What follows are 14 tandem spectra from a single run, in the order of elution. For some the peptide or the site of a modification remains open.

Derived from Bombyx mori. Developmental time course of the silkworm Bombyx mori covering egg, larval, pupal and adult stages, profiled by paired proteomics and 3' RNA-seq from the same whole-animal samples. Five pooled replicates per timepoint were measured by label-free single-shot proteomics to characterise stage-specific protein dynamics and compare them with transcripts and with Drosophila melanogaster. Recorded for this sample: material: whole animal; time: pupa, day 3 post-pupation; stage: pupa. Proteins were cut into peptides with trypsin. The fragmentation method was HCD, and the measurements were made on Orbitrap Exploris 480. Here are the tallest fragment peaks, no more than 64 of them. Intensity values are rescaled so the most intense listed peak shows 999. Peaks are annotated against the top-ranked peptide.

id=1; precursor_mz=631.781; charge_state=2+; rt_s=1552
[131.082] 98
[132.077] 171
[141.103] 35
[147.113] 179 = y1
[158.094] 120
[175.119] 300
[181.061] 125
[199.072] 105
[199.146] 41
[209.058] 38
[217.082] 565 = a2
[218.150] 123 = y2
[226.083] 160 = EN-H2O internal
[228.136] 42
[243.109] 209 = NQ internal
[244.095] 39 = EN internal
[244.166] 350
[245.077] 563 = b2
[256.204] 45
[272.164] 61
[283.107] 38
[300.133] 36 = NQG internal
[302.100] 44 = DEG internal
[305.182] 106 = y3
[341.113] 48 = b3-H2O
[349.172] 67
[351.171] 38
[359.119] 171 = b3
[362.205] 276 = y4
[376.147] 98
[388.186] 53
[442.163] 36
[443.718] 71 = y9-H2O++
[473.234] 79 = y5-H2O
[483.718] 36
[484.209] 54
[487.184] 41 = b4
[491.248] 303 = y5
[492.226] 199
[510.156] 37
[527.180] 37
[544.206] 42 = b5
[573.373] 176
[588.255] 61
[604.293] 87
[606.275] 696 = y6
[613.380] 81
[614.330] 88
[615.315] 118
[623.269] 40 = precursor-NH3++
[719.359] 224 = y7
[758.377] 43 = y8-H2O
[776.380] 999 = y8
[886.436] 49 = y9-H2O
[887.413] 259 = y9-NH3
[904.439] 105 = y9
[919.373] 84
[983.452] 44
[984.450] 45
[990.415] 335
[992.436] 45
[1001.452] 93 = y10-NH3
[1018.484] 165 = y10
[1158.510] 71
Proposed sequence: DENQGIDEGSAK
Assignment confidence: 0.99
Also possible: none
Neutral mass: 1261.547 Da

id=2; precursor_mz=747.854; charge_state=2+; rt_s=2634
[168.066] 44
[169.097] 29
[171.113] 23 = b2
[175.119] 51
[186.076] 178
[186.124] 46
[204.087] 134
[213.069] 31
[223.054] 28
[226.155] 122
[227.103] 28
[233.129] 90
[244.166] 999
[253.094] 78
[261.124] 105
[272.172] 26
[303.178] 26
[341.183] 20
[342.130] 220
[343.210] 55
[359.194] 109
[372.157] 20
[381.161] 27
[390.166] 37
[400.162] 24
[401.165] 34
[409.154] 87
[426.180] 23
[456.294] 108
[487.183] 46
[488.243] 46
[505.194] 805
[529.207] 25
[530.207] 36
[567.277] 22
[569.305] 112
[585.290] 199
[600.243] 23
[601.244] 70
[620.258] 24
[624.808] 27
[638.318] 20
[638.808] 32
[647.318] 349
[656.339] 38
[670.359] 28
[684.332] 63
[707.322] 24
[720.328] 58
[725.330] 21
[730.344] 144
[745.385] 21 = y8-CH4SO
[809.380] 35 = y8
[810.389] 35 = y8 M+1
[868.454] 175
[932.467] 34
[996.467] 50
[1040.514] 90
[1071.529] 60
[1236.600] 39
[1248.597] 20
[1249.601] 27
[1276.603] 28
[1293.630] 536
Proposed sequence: IGSNQWNSGGM(+15.99)TVK
Assignment confidence: 0.60
Also possible: something else 0.40
Neutral mass: 1493.693 Da

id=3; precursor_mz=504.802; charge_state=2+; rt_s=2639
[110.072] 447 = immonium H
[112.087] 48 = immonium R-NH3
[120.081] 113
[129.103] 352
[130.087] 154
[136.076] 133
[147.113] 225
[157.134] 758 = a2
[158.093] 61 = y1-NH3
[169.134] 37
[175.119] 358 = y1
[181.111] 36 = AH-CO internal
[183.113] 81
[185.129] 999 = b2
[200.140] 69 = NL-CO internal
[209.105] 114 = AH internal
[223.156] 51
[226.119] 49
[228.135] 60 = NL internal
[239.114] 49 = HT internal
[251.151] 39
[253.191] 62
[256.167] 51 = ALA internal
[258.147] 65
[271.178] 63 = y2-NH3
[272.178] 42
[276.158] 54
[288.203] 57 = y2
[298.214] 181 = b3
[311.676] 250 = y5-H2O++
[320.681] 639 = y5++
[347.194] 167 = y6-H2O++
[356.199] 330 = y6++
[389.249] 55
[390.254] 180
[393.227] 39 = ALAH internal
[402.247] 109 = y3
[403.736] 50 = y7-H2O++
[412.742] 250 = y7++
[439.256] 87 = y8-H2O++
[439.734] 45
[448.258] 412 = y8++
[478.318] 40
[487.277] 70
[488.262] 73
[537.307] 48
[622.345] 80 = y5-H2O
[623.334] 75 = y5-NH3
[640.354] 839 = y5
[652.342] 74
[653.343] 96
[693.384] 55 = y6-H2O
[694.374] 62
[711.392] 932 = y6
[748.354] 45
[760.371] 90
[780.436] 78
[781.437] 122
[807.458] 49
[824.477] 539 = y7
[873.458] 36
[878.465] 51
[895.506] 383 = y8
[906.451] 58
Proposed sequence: IALAHTNLR
Assignment confidence: 0.99
Also possible: none
Protein match: Bifunctional purine biosynthesis protein ATIC (A0A8R2HNV9) | Organism: Bombyx mori | Neutral mass: 1007.589 Da

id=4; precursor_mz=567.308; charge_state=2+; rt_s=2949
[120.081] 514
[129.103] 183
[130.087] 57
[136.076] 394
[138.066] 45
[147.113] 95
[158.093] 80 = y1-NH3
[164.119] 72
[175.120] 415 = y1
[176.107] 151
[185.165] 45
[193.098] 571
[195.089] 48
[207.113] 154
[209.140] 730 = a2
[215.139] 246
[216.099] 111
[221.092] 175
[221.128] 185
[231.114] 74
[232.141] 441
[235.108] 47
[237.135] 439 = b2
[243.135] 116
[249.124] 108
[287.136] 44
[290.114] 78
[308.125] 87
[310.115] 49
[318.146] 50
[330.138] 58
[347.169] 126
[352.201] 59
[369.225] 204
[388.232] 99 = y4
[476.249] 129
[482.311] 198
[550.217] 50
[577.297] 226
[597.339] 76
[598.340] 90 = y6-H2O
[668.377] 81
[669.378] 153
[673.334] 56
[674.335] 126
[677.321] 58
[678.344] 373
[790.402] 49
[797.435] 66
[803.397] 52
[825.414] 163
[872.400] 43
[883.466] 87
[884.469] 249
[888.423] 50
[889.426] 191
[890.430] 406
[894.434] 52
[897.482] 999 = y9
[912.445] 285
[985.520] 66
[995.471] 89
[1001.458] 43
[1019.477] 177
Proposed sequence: HVPSPLDAAAR
Assignment confidence: 0.90
Also possible: none
Protein match: 116 kDa U5 small nuclear ribonucleoprotein component (A0A8R1WP07) | Organism: Bombyx mori | Neutral mass: 1132.601 Da
Probable second peptide in the scan: GYSFTTTAER/2 at m/z 566.77, with b2 at 221.092, b3 at 308.125, y4 at 476.249, y5 at 577.297, y6 at 678.344, y7 at 825.414, y8 at 912.445

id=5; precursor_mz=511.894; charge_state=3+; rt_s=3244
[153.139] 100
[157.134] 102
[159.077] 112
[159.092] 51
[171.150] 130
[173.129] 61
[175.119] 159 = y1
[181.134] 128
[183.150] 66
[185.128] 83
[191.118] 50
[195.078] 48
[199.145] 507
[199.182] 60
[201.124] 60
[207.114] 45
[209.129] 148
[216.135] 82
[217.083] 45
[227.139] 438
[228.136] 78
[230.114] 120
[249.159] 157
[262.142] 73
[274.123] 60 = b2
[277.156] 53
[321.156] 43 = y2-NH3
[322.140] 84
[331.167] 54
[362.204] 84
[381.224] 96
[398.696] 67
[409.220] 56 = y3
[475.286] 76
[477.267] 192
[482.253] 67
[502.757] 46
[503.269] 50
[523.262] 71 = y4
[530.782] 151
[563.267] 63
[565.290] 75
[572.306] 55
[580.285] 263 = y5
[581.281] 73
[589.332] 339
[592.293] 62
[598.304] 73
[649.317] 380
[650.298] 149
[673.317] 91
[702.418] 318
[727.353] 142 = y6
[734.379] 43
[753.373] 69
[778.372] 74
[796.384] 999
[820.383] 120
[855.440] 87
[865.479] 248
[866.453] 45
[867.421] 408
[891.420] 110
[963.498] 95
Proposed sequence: IC(+57.02)TSESEFGNAYR
Assignment confidence: 0.90
Also possible: none
Neutral mass: 1532.660 Da

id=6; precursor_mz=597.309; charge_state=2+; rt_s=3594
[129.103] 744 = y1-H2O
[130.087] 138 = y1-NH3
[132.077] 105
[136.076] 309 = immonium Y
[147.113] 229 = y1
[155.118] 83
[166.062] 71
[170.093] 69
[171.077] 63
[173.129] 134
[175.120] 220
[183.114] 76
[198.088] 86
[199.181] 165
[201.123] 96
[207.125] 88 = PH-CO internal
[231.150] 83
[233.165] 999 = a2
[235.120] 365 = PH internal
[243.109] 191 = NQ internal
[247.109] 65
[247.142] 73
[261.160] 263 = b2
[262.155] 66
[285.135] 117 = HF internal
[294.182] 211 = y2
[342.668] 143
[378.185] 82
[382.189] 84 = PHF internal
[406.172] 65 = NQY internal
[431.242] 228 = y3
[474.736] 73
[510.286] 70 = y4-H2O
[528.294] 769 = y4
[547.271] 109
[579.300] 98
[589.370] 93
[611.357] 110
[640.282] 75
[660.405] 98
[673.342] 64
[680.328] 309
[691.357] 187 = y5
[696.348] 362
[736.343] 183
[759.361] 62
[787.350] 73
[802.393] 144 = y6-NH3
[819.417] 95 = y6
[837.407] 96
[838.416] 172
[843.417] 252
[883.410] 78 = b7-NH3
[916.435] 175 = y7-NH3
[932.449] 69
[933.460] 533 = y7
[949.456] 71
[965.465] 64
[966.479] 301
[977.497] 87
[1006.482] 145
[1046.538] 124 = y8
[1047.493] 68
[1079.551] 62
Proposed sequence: FLNQYPHFK
Assignment confidence: 0.99
Also possible: none
Neutral mass: 1192.603 Da

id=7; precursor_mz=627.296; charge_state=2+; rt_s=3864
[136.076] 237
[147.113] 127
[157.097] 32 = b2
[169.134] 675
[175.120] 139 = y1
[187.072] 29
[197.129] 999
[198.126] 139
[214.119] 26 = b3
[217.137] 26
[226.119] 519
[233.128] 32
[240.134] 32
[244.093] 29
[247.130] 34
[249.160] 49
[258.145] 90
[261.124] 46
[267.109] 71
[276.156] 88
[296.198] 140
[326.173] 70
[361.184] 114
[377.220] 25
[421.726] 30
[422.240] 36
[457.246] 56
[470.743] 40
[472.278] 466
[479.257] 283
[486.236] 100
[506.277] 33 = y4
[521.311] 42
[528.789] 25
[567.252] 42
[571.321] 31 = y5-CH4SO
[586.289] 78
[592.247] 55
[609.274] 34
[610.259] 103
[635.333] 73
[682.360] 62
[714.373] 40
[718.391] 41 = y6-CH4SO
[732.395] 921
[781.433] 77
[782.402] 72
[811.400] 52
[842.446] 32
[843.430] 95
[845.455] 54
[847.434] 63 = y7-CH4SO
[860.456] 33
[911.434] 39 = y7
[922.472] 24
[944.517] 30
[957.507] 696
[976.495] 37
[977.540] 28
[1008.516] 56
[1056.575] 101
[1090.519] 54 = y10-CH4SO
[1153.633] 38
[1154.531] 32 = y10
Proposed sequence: VGGEEFEALM(+15.99)R
Assignment confidence: 0.90
Also possible: none
Neutral mass: 1252.577 Da
Probable second peptide in the scan: VPVPQPYPVEK/2 at m/z 626.85, with y1 at 147.113, b2 at 197.129, y2 at 276.156, b3 at 296.198, y4 at 472.278, b5 at 521.311, y6 at 732.395, y7 at 860.456, y8 at 957.507, y9 at 1056.575, y10 at 1153.633

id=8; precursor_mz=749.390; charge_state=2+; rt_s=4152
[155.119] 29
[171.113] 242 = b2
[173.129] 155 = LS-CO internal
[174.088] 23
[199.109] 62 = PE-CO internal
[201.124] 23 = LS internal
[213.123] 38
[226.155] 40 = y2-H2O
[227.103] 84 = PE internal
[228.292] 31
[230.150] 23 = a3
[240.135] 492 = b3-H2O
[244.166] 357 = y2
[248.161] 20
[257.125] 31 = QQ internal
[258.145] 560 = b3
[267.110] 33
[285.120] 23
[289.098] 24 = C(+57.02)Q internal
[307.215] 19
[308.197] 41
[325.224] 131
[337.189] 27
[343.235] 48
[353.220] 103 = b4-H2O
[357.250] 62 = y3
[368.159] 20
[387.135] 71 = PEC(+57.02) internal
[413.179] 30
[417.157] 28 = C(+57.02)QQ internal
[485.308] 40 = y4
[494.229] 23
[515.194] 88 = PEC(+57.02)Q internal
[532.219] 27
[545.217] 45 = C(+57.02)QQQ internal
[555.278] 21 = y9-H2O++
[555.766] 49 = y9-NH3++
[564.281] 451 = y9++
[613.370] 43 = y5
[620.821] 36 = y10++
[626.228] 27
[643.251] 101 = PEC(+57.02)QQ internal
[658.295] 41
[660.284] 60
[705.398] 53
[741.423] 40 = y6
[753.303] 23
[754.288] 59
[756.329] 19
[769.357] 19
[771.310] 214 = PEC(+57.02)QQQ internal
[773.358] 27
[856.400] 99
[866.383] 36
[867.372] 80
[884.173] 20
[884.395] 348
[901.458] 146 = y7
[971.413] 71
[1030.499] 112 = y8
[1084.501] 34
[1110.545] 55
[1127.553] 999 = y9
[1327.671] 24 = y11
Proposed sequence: GLSIPEC(+57.02)QQQLPK
Assignment confidence: 0.99
Also possible: none
Protein match: Citrate synthase (101737646, A0A8R1WJA5) | Organism: Bombyx mori | Neutral mass: 1496.765 Da

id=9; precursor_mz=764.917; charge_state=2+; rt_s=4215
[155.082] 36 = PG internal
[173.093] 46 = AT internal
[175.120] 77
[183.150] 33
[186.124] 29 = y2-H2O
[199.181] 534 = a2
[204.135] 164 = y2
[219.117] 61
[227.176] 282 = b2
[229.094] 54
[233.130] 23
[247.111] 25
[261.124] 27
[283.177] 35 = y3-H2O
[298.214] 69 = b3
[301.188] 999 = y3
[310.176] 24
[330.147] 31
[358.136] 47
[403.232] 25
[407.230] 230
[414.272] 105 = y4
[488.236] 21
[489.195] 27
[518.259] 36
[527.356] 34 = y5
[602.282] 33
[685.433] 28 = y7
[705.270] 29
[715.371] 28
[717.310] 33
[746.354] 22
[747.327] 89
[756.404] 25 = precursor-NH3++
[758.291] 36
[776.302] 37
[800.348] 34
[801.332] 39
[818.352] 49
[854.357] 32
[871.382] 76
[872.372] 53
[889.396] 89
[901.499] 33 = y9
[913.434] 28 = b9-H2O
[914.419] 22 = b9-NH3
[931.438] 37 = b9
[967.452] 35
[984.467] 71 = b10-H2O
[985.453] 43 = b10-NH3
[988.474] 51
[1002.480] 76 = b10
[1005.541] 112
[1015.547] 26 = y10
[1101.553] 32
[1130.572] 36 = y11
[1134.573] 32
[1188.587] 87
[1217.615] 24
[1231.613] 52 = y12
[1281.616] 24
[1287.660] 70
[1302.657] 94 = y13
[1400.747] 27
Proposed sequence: IIATDNSESALIPGK
Assignment confidence: 0.99
Also possible: none
Neutral mass: 1527.819 Da

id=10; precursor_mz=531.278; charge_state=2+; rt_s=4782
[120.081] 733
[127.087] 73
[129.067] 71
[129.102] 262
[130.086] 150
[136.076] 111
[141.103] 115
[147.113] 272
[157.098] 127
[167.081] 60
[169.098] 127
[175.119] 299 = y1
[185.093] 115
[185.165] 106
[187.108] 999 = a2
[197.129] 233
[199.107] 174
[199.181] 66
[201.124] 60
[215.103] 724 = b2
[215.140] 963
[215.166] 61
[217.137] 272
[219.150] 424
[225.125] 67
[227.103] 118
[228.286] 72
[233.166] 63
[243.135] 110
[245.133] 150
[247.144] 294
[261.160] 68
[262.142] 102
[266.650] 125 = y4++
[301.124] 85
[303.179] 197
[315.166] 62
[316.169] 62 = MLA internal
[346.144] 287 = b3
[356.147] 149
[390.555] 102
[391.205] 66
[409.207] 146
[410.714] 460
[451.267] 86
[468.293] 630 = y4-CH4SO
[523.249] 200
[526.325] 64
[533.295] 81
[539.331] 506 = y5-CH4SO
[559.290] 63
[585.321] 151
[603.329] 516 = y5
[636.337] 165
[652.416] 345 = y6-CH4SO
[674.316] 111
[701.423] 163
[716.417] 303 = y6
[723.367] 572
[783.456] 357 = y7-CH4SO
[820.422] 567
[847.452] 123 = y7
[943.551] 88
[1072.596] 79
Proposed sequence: DVMLAPLM(+15.99)R
Assignment confidence: 0.99
Also possible: none
Neutral mass: 1060.541 Da

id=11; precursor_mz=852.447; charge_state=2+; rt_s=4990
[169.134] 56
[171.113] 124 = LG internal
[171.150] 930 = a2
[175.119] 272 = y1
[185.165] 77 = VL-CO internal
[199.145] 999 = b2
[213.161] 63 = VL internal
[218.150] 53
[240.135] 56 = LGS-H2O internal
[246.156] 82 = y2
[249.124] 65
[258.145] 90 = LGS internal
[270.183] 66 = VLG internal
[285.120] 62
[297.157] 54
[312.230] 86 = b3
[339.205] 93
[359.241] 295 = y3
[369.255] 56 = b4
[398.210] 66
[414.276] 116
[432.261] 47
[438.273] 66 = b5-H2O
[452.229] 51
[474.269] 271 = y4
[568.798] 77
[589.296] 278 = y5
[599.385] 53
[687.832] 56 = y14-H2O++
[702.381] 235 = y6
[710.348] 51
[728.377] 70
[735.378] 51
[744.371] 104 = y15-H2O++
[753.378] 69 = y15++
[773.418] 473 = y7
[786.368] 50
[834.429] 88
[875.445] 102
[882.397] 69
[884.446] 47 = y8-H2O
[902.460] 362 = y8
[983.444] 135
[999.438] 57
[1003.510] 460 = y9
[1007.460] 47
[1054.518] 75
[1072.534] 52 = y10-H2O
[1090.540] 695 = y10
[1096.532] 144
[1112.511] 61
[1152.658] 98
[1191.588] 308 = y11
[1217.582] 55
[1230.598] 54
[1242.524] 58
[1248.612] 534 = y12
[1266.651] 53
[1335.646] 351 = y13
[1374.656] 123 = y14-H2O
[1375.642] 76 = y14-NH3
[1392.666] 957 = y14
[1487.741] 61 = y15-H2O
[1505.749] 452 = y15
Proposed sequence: VVLGSGTSTEAIDDLAR
Assignment confidence: 0.99
Also possible: none
Neutral mass: 1702.879 Da

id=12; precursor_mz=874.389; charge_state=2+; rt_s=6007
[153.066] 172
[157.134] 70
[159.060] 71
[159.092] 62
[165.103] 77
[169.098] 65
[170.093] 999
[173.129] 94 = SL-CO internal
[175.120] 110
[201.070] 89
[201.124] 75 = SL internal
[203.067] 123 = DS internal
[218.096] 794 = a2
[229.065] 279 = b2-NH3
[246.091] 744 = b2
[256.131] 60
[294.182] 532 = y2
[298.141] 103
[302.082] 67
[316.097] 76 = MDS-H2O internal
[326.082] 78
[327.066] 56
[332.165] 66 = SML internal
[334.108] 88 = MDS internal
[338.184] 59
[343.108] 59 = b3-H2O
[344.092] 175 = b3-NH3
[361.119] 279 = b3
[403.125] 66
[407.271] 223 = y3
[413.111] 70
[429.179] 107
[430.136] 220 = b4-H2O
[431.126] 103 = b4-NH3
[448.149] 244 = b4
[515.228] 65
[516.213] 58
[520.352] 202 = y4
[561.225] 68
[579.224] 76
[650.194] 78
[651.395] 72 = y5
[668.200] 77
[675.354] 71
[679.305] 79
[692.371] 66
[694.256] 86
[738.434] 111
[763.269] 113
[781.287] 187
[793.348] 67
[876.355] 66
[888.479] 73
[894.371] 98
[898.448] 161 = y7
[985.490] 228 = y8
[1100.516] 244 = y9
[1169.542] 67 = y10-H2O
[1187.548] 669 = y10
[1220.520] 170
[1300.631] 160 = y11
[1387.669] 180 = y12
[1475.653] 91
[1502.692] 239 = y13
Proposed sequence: NMDSLSDSC(+57.02)SMLIFK
Assignment confidence: 0.99
Also possible: none
Neutral mass: 1746.763 Da

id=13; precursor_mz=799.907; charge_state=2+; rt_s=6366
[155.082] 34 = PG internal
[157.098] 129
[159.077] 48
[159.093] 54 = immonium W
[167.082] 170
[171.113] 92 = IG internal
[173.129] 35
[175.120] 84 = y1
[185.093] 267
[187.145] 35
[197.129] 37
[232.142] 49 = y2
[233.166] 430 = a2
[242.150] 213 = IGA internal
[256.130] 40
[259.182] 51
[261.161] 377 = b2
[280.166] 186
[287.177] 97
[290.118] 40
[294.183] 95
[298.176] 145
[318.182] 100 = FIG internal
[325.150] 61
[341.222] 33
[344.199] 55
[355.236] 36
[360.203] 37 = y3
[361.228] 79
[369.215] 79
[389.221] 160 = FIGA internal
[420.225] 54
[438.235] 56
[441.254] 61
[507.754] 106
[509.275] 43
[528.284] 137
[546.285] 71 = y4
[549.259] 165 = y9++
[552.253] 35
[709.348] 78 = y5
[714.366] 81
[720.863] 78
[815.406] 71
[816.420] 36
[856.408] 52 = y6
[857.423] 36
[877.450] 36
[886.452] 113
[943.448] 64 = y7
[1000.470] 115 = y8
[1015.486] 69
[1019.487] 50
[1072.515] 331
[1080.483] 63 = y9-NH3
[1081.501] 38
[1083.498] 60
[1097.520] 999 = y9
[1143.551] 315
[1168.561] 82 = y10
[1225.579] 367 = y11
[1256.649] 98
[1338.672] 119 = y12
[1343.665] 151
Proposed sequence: LFIGAPGSFYWQGR
Assignment confidence: 0.99
Also possible: none
Neutral mass: 1597.799 Da
Probable second peptide in the scan: SAPSLAGEATWSFFK/2 at m/z 799.90, with b2 at 159.077, b3 at 256.130, y2 at 294.183, y3 at 441.254, y4 at 528.284, y5 at 714.366, y7 at 886.452, y9 at 1072.515, y10 at 1143.551, y12 at 1343.665

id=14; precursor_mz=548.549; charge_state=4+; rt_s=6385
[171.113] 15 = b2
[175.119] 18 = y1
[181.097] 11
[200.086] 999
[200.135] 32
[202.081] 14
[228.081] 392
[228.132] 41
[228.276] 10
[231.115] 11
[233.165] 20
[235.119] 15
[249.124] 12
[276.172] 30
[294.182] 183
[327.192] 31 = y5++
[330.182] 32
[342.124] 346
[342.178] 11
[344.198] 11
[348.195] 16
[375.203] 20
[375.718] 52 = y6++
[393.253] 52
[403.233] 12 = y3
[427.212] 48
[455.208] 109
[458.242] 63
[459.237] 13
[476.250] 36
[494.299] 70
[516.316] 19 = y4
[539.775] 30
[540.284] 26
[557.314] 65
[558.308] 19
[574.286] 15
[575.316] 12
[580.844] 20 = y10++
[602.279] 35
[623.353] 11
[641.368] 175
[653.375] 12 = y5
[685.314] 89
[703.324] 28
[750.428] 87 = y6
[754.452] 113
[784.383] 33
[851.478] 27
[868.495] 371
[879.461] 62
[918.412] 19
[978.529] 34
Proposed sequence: LGQDFSHFVPTVLPHIIDR
Assignment confidence: 0.90
Also possible: none
Neutral mass: 2190.167 Da